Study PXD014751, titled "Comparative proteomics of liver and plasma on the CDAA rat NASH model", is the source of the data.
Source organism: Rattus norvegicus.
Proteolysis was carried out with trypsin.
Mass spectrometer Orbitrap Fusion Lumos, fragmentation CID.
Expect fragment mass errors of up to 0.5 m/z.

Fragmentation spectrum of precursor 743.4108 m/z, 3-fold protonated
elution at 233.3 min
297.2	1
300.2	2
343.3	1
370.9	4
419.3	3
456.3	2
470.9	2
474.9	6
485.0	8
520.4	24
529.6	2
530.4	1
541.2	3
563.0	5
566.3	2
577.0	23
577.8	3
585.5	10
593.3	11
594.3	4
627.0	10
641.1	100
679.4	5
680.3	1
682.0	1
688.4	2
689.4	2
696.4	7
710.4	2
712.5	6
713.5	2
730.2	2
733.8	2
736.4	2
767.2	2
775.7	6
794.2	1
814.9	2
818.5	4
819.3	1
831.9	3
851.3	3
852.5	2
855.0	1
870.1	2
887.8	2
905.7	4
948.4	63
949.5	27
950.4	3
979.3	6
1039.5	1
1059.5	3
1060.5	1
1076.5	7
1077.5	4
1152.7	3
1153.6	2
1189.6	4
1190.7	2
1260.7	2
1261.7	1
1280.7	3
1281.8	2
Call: [TMT6plex]-IIHFPMALQPGDIFFPR [99%]
Monoisotopic mass: 2227.2179 Da | Source protein: 3-alpha-hydroxysteroid dehydrogenase (Akr1c9, P23457) | Protein positions: 115-131 | Precursor neutral mass: 2227.211 Da | Stretches of unproven order: I1-H3, G11-D12, P16-R17
Interpreted peaks: 566.3 is y4+ | 679.4 is y5+ | 851.3 is y7+ | 948.4 is y8+ | 474.9 is y8++ | 1076.5 is y9+ | 1189.6 is y10+ | 696.4 is y12++ | 818.5 is y14++ | 593.3 is b3+ | 370.9 is b4++ | 485.0 is b6++ | 520.4 is b7++ | 1152.7 is b8+ | 577.0 is b8++ | 1280.7 is b9+ | 641.1 is b9++ | 775.7 is b12++ | 831.9 is b13++ | 905.7 is b14++ | 979.3 is b15++ | 1059.5 is y9-NH3+ | 712.5 is a4+ | 594.3 is b3+ isotope | 680.3 is y5+ isotope | 949.5 is y8+ isotope | 1060.5 is y9-NH3+ isotope | 1077.5 is y9+ isotope | 1153.6 is b8+ isotope | 1190.7 is y10+ isotope | 1281.8 is b9+ isotope